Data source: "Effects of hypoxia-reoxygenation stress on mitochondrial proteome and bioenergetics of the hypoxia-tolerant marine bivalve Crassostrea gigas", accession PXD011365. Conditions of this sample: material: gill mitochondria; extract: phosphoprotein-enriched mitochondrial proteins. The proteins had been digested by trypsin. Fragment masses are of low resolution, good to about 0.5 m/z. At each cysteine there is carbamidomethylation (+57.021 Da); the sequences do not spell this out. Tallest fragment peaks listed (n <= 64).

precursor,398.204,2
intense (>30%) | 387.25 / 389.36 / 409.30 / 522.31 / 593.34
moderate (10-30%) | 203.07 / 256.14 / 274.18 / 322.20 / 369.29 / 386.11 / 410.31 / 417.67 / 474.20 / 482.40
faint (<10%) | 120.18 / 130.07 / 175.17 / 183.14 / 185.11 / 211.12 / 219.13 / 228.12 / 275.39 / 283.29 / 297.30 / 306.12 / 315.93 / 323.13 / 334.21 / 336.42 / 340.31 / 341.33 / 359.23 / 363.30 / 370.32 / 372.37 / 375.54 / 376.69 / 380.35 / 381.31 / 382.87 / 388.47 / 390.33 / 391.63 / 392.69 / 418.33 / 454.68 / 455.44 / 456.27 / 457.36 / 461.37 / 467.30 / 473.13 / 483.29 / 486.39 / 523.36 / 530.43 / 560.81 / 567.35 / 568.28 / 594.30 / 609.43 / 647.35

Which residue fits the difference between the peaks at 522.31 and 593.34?
The observed gap, 71.03, agrees with the residue mass of alanine (A), 71.04.

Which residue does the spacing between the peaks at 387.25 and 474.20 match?
A difference of 86.95 is observed; it matches serine (S), residue mass 87.03.

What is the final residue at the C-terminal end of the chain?
The residue is arginine (R).

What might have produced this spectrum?
- DSAISFR: 99%

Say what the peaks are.
409.30 is y3, 389.36 is precursor-H2O²⁺, 522.31 is y4, 387.25 is b4, 593.34 is y5, 256.14 is b3-H2O, 474.20 is b5, 203.07 is b2, 274.18 is b3, 322.20 is y2, 410.31 is y3 M+1, 175.17 is y1, 359.23 is a4, 523.36 is y4 M+1, 594.30 is y5 M+1, 185.11 is b2-H2O, 456.27 is b5-H2O, 120.18 is imm(F)

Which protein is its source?
glutamine--fructose-6-phosphate transaminase (isomerizing) (CGI_10020409, K1QYG7), residues 162 to 168; the same sequence is also encoded elsewhere (other genes: 7).

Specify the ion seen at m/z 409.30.
Ion: y3. m/z: 409.30. Corresponds to the last 3 residues (SFR), charge 1+.

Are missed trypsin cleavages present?
It has none.